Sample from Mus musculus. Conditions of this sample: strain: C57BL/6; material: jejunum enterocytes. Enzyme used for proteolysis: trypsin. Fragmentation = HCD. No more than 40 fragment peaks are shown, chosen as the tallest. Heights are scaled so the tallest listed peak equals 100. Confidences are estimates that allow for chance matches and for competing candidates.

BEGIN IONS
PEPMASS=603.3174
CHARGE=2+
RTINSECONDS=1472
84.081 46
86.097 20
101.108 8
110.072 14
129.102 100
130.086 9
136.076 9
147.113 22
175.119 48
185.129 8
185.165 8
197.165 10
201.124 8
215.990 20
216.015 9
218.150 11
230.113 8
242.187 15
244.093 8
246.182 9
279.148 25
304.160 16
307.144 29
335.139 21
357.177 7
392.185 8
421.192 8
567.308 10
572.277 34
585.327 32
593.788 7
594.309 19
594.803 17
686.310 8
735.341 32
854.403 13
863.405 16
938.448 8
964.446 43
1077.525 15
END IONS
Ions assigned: 175.119 -> y1 | 572.277 -> y5 | 735.341 -> y6 | 863.405 -> y7 | 964.446 -> y8 | 1077.525 -> y9 | 242.187 -> b2 | 101.108 -> a1 | 594.309 -> prec-H2O²⁺ | 594.803 -> prec-NH3²⁺ | 84.081 -> imm K-NH3 | 86.097 -> imm L/I | 136.076 -> imm Y
Possible sequences:
* KLTQYGPQDR | 0.99
PTMs: none; Elemental formula: C52H84N16O17; Theoretical neutral mass: 1204.6200 Da; Error: +0.2 ppm; Share of listed intensity explained: 42%; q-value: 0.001; Organism: Mus musculus; Observed mass: 1204.620 Da; Order not fixed by the main ion series: G6-D9